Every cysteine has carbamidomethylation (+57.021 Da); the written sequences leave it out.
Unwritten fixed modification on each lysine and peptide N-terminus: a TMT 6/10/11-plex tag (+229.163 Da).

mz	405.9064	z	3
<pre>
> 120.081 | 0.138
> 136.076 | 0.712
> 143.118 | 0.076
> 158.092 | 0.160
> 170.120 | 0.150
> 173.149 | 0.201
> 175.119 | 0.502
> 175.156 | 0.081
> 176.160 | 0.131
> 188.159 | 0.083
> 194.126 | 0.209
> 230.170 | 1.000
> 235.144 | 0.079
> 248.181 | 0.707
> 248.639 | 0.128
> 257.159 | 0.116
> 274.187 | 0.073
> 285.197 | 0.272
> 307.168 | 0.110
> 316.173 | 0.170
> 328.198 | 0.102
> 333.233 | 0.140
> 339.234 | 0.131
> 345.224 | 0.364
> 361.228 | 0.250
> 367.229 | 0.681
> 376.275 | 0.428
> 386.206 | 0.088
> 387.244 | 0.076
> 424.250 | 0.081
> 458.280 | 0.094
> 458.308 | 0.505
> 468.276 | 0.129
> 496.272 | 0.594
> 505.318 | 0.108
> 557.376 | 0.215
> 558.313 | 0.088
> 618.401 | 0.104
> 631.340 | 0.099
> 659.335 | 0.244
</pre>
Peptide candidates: {"HEYVLAVR": "99%"}
Modified residues: only the fixed ones
Elemental formula: C53[13C]4H91N14[15N]O14
Monoisotopic mass: 1214.6974 Da
Backbone bonds with an ion: 7 of 7
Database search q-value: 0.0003
Observed mass: 1214.697 Da
Order not shown by the fragments: none
Annotation:
230.170  whole tag
136.076  immonium Y
367.229  b1
496.272  b2
458.308  y4
175.119  y1
345.224  y3
659.335  b3
557.376  y5
158.092  y1-17
339.234  a1
468.276  a2
248.639  b2^2+
257.159  y2-17
328.198  y3-17
631.340  a3
274.187  y2

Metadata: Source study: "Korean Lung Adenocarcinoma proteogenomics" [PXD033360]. Species: Homo sapiens. The sample was digested using trypsin. Instrument used: Q Exactive. Fragmentation used: HCD.